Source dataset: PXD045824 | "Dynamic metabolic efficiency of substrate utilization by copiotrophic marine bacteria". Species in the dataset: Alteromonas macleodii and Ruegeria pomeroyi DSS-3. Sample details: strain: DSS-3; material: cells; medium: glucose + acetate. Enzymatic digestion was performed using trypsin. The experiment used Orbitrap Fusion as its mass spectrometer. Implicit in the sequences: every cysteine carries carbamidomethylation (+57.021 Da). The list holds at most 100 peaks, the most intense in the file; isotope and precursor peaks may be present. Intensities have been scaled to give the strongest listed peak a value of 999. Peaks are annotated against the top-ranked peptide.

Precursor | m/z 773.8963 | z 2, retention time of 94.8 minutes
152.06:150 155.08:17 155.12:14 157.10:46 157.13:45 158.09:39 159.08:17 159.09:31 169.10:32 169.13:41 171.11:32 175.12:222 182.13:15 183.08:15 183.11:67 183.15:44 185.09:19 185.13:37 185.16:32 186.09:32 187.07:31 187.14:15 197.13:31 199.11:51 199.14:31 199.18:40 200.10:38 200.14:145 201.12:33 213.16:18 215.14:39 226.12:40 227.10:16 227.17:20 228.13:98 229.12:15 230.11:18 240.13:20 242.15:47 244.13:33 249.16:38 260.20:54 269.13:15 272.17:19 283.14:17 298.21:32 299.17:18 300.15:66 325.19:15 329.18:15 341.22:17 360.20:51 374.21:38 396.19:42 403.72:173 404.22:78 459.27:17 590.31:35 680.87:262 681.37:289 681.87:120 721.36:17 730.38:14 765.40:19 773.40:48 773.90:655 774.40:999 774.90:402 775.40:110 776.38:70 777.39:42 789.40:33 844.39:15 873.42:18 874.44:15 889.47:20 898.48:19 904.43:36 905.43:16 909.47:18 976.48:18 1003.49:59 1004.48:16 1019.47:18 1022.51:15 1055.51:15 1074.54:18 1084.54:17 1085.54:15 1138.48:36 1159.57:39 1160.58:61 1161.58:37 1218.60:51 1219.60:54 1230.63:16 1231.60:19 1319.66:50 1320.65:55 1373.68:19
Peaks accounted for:
- 175.12: y1
- 360.20: y3
- 459.27: y4
- 590.31: y5
- 776.38: y6
- 889.47: y7
- 1074.54: y9
- 1218.60: y11
- 1319.66: y12
- 228.13: b2
- 329.18: b3
- 158.09: y1-NH3
- 200.14: a2
- 299.17: int GQL
- 159.09: immonium W
- 777.39: y6 13C
- 1219.60: y11 13C
- 1320.65: y12 13C
Ranked matches: {"NLTGSGQLWMVANR": "almost certain, 99%"}
PTMs: none; Calculated mass: 1545.7722 Da; Intensity explained: 16%; Backbone bonds with an ion: 9 of 13; Protein: Methyltransferase, putative (SPO3655, Q5LMA8); Protein positions: 274-287; Precursor neutral mass: 1545.778 Da